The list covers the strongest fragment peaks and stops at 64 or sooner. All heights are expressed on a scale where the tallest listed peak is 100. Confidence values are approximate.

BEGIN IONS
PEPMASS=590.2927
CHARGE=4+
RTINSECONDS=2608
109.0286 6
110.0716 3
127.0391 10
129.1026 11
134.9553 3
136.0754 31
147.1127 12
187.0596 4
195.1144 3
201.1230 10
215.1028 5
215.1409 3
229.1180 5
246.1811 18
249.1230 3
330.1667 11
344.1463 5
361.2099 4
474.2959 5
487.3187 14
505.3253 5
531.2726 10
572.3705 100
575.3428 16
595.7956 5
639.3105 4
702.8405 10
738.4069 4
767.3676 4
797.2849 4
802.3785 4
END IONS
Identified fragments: 110.0716 H immonium | 129.1026 y(1)-18 | 136.0754 Y immonium | 147.1127 y(1) | 201.1230 a(2) | 215.1028 internal VD | 215.1409 internal TL | 229.1180 b(2) | 246.1811 y(2) | 330.1667 internal TLD | 344.1463 b(3) | 361.2099 y(3) | 474.2959 y(4) | 575.3428 y(5) | 595.7956 b(11)^2+ | 702.8405 b(13)^2+ | 738.4069 y(6) | 767.3676 b(14)^2+ | 802.3785 b(15)-17^2+
Hits:
  VEDPKADLQHGVDESYTLDVK 0.99
Molecular formula: C102H160N26O38
Precursor mass error: +1.3 ppm
Share of listed intensity explained: 50%
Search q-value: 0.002
Residues whose order the peaks leave open: V1-E2, P4-G11, V12-D13

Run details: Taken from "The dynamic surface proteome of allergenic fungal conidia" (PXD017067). Protein cleavage by trypsin. Spectrometer: Q Exactive.